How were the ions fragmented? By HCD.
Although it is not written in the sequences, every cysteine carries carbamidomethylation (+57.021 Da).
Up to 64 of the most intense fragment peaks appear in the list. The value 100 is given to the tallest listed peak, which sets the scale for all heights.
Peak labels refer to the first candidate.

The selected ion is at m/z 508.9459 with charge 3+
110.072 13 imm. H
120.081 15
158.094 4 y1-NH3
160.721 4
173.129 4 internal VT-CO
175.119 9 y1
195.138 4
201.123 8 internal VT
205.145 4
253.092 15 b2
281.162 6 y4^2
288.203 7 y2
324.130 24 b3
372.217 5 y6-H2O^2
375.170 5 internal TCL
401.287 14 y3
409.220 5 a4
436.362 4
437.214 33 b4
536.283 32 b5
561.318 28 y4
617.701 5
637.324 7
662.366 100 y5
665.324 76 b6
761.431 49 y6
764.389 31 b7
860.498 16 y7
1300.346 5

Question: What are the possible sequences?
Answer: HDAIVEVVTCLLR - secure

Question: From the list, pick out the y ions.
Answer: y1, y2, y3, y4, y5, y6 and y7.

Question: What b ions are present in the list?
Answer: b2, b3, b4, b5, b6 and b7.

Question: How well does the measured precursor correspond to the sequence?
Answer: Calculation gives m/z 508.9449, hence an error of +1.9 ppm.

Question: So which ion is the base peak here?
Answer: m/z 662.366 = y5; the last 5 residues (TCLLR), charge 1+.